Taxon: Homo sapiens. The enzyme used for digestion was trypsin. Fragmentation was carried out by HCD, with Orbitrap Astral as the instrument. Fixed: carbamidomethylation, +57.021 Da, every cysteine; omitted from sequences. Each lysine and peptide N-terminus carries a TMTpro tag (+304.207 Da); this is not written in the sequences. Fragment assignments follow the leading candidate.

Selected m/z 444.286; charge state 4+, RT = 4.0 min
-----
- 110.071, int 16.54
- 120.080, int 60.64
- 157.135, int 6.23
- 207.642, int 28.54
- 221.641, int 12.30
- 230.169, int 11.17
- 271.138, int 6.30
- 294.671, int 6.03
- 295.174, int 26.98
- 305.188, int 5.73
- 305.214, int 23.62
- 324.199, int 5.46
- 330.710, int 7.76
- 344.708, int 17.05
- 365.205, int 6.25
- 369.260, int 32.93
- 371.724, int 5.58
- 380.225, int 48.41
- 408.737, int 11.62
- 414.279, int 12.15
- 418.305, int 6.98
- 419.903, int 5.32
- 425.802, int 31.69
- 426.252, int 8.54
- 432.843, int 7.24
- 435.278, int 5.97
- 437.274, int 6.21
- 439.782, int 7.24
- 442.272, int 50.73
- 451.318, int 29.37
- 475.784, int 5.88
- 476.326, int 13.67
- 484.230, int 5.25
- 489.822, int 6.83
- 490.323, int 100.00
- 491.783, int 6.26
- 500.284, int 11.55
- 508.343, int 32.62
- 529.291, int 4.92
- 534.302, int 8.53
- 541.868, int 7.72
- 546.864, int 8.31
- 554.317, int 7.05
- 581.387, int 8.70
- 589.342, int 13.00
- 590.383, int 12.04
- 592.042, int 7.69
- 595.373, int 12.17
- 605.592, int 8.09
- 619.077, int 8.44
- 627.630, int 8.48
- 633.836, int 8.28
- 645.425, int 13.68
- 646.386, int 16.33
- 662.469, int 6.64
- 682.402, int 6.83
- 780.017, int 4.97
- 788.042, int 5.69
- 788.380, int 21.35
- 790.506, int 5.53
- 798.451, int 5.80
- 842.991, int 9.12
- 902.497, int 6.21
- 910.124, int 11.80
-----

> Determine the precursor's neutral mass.
Mass (neutral) 1773.115 Da, computed as (m/z − 1.00728) × 4.

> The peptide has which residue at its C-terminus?
K, lysine.

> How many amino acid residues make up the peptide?
The peptide is 8 residues long.

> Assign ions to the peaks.
intact tag = 305.214 | b1++ = 369.260 | b2++ = 425.802 | precursor-H2O++++ = 439.782 | y1 = 451.318 | b3++ = 490.323 | y2 = 508.343 | b4++ = 546.864 | b5++ = 590.383 | precursor+++ = 592.042 | y3 = 595.373 | y4 = 682.402

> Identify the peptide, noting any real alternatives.
1) KLEISSGK (confident, 99%)

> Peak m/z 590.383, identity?
The annotation at m/z 590.383 is b5++, which stands for the first 5 residues (KLEIS), charge 2+.

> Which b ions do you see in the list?
b1, b2, b3, b4 and b5.